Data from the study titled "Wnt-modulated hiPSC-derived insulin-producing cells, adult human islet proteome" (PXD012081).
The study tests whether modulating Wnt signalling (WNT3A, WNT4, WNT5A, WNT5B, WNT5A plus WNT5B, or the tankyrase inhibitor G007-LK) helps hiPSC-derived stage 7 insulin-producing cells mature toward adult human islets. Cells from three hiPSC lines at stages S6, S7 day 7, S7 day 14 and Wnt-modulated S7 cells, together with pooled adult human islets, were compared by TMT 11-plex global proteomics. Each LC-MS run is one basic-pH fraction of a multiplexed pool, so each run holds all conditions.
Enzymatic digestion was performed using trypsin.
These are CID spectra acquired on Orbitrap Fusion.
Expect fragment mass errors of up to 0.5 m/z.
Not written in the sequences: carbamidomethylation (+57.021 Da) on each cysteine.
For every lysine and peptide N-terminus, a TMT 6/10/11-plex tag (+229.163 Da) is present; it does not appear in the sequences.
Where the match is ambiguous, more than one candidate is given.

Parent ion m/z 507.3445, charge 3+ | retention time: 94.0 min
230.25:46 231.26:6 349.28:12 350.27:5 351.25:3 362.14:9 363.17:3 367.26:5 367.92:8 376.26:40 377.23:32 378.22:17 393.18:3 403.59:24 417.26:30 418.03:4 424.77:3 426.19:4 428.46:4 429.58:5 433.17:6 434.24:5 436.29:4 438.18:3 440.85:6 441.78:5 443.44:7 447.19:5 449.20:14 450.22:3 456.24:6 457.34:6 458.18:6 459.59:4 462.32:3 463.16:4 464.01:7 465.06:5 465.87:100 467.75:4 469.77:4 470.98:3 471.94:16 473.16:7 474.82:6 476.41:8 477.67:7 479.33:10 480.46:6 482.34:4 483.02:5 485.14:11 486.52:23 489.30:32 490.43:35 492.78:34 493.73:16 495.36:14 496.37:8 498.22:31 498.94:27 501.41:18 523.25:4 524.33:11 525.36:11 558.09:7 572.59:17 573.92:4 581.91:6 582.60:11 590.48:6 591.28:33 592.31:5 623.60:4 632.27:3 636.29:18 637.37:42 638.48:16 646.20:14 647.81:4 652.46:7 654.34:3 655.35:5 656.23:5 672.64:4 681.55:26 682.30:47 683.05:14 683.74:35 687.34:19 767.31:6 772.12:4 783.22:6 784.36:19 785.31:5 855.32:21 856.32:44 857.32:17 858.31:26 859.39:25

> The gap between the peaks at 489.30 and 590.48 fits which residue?
Observed difference: 101.18. Matching residue: threonine (T). Residue mass: 101.05.

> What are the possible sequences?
{"FKVPTLK": "98%"}

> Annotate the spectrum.
b(4)^2+ 465.87, y(1) 376.26, y(2) 489.30, b(3)^2+ 417.26, y(4) 687.34, precursor-H2O^3+ 501.41, y(6)^2+ 572.59, a(1) 349.28, b(2)^2+ 367.92, y(3) 590.48

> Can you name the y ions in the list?
y1, y2, y3, y4 and y6.

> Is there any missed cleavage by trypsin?
The missed-cleavage count is 1, with no cut after K2.